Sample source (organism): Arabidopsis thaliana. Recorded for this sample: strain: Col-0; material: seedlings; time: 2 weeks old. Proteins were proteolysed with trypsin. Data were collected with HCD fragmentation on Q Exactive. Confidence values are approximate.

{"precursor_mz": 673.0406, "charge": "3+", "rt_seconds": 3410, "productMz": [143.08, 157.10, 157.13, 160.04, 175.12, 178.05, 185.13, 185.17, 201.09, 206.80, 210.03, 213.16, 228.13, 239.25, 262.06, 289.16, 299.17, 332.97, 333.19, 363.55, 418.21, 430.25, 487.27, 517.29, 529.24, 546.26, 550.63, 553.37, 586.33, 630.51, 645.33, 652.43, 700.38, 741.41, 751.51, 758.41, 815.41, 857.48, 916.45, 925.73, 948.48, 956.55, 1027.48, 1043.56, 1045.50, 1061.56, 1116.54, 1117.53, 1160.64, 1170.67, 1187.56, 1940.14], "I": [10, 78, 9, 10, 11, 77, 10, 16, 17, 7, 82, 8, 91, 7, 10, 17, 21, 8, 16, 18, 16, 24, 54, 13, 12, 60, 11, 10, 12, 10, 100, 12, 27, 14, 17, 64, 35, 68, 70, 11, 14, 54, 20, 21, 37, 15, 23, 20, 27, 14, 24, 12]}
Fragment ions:
  175.12 y1 +R
  289.16 y2 +N
  418.21 y3 +E
  546.26 y4 +Q
  645.33 y5 +V
  758.41 y6 +L
  857.48 y7 +V
  956.55 y8 +V
  1170.67 y10 +TI
  948.48 b10
  1061.56 b11 +I
  1160.64 b12 +V
  529.24 y4-NH3
  1043.56 b11-H2O
  553.37 int PIKTI
Proposed sequence: GGSGSYPIKTIVVLVQENR - 0.99
Modifications: none | Formula: C89H149N25O28 | Precursor mass error: -0.2 ppm | Cleavages seen: 10 of 18 | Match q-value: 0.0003 | Observed mass: 2016.100 Da